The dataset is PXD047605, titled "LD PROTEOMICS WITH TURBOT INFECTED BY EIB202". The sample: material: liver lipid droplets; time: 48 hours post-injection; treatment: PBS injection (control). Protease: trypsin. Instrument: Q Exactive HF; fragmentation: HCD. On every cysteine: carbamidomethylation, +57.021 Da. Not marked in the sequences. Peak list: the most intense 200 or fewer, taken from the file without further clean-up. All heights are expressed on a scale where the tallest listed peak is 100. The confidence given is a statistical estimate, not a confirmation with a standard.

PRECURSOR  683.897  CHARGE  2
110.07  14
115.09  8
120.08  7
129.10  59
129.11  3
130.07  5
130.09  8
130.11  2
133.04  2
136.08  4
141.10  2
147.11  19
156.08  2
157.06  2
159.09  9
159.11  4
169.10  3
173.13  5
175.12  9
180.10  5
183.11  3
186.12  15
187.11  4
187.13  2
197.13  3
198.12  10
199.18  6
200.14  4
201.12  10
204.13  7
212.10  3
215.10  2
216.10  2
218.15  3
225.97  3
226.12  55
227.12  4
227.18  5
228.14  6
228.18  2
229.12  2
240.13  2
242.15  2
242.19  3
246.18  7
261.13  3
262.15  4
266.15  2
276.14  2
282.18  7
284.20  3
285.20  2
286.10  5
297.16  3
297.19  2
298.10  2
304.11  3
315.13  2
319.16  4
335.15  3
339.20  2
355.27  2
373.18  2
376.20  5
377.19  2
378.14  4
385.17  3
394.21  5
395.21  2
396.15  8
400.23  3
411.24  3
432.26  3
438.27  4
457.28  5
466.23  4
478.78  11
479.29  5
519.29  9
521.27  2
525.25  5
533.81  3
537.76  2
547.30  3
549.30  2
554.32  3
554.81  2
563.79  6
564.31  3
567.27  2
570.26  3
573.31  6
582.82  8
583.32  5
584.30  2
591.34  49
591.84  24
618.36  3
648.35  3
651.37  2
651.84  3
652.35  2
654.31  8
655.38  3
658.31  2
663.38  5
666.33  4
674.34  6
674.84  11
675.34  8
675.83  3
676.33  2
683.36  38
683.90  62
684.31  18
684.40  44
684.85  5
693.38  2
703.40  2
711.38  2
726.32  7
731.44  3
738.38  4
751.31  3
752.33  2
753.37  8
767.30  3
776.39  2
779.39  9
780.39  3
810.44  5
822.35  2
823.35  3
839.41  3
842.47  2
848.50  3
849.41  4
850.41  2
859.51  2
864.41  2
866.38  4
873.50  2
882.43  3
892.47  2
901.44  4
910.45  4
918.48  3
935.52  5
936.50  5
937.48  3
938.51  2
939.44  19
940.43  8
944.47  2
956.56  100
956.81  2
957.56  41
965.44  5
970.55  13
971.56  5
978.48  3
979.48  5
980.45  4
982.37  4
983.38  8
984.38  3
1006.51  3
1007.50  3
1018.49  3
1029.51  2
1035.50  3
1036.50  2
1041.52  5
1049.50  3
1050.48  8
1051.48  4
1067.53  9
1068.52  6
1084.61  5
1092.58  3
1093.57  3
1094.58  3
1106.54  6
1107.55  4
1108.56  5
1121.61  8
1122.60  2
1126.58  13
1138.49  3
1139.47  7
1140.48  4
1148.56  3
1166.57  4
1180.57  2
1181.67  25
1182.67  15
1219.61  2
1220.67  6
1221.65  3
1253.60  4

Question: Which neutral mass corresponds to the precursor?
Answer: (m/z − 1.00728) × 2 = 1365.779 Da.

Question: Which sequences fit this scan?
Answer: GKPQPQLVSWVK
Confidence in the match: 99%

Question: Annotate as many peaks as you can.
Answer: y8 956.56 | prec^2+ 683.90 | y1-H2O 129.10 | y10^2+ 591.34 | prec^2+ 13C 684.40 | y8 13C 957.56 | y10 1181.67 | y10^2+ 13C 591.84 | y1 147.11 | y10 13C 1182.67 | b2 186.12 | y8^2+ 478.78 | Imm-W 159.09 | y4 519.29 | y10-NH3^2+ 582.82 | y1-NH3 130.09 | b10 1121.61 | y2 246.18 | b11 1220.67 | internal PQPQLV 663.38 | y8^2+ 13C 479.29 | b4-NH3 394.21 | y10-NH3^2+ 13C 583.32 | y9 1084.61 | internal PQLV 438.27 | y6 731.44 | b8 848.50 | b4 411.24 | y9-H2O^2+ 533.81 | internal PQPQL 564.31 | b2-NH3 169.10 | y3 432.26 | y11^2+ 655.38 | y5 618.36 | b3-NH3 266.15 | internal PQLVSW 711.38 | internal PQL 339.20 | b2 13C 187.13 | y7 859.51 | y7-NH3 842.47

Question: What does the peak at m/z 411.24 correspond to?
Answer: At m/z 411.24 the ion is b4, which denotes the first 4 residues (GKPQ), charge 1+.